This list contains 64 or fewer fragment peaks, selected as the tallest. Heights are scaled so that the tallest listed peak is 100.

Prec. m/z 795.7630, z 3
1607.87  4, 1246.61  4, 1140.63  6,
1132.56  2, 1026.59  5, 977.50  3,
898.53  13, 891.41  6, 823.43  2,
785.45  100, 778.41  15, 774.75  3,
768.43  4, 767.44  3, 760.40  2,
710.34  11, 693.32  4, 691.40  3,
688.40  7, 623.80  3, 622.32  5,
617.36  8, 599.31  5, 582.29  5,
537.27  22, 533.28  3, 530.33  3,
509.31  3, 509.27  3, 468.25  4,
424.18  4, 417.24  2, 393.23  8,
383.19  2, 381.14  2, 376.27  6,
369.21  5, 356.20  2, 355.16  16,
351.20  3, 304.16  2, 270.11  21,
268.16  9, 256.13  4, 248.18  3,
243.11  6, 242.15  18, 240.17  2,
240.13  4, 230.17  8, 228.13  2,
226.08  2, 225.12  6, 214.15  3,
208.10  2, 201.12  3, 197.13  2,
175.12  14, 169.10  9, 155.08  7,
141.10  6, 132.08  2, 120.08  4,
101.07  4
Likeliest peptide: LQPGDPGLPAADLNQIPASLIER
Confidence in the match: 99%
PTMs: none
Formula: C105H173N29O34
Calculated monoisotopic mass: 2384.2700 Da
Error: -1.2 ppm
Source protein: TonB-dependent receptor (D0Y83_06860, A0A5P6NAG9)
Species: Qipengyuania flava
Measured neutral mass: 2384.267 Da
Stretches of unproven order: L1-Q2, P3-L8, P9-D12
Fragment matches: 101.07 [Q immonium], 141.10 [internal-PA-28], 155.08 [internal-PG], 169.10 [internal-PA], 175.12 [y1], 201.12 [internal-SL], 214.15 [a2], 225.12 [b2-17], 228.13 [internal-LN], 240.13 [internal-PAA], 242.15 [b2], 243.11 [internal-NQ], 256.13 [internal-PAS], 268.16 [internal-PGL], 270.11 [internal-PGD], 304.16 [y2], 355.16 [internal-PAAD], 369.21 [internal-IPAS], 383.19 [internal-DPGL], 393.23 [y7^2+], 417.24 [y3], 424.18 [internal-PGDPG], 468.25 [internal-PAADL], 530.33 [y4], 537.27 [internal-PGDPGL], 582.29 [internal-PAADLN], 617.36 [y5], 688.40 [y6], 760.40 [b8-18], 767.44 [y7-18], 768.43 [y7-17], 778.41 [b8], 785.45 [y7], 898.53 [y8], 1026.59 [y9], 1132.56 [b12], 1140.63 [y10], 1607.87 [y15]

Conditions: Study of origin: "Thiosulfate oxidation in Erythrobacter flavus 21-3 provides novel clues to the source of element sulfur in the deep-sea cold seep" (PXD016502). The sample originates from Qipengyuania flava. Cells lysed in 8 M urea with sonication, reduced, alkylated and digested with trypsin; TMT labelled; high-pH reversed-phase fractionation into 18 fractions; nanoLC-MS/MS on a Q Exactive Plus with an EASY-nLC 1000. Peptides were generated by digestion with trypsin. MS2 spectra: HCD, acquired on Q Exactive Plus.